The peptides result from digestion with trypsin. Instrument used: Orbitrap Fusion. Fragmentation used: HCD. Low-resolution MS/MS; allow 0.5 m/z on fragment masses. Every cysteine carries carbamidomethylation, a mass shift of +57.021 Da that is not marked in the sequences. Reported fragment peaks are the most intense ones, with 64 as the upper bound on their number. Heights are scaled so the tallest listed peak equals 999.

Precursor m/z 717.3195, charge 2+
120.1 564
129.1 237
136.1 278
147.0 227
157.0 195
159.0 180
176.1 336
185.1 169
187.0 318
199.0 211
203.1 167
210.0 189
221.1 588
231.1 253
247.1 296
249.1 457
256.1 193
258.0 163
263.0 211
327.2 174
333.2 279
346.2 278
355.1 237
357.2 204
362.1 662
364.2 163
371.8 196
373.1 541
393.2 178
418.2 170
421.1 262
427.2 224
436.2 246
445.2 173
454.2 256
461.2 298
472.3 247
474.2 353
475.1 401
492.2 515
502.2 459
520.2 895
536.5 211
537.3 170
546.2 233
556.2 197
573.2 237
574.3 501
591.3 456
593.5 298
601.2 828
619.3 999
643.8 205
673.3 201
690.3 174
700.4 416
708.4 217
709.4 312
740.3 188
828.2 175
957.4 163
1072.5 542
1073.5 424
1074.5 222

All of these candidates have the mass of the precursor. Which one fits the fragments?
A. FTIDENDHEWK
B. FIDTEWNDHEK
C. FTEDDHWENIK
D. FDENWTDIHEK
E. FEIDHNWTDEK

Candidate A. The number of matched b and y ions is 10 for A, 4 for B, 5 for C, 4 for D and 3 for E.

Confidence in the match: near certain, 99%
Peak assignments: y1-H2O+ at 129.1 | y1+ at 147.0 | W immonium at 159.0 | a2+ at 221.1 | b2-H2O+ at 231.1 | b2+ at 249.1 | y2+ at 333.2 | b3+ at 362.1 | y3-NH3+ at 445.2 | y9++ at 593.5 | y10++ at 643.8 | p-H2O++ at 708.4 | y6+ at 828.2 | y7+ at 957.4 | y8+ at 1072.5 | y8+ 13C at 1073.5